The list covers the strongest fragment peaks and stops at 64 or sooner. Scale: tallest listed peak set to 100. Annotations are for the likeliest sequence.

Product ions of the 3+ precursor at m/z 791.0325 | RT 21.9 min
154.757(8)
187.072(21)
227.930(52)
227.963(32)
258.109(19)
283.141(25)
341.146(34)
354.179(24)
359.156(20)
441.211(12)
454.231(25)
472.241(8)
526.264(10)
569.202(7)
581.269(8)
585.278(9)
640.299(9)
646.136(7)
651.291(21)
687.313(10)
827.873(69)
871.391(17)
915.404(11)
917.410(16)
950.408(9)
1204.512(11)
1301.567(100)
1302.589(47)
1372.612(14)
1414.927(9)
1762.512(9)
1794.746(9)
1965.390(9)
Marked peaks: y5 (585.278) | y9 (917.410) | y12 (1204.512) | y13 (1301.567) | y13++ (651.291) | y14 (1372.612) | y17++ (827.873) | y18++ (871.391) | y20++ (950.408) | b2 (187.072) | b3 (258.109) | b4 (359.156) | b5 (472.241) | b4-H2O (341.146) | b5-H2O (454.231) | PGQ internal (283.141) | PGQA internal (354.179)
Putative IDs:
  DAATLASSPGQAPASESSGTHDASR [90%]
Mods: none
Error: +3.1 ppm
Share of listed intensity explained: 64%
Cleavages seen: 11 of 24
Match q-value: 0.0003
Protein: Sulfhydryl oxidase (Gfer, A0AAX6QDM3)
Position in protein: 159-183

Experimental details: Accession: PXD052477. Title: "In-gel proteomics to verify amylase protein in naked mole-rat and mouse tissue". Organisms in this study: Mus musculus and Heterocephalus glaber. Sample details: extract: in-gel tryptic digest. Cleaved with trypsin. Instrument: Orbitrap Exploris 480 (fragmentation by HCD).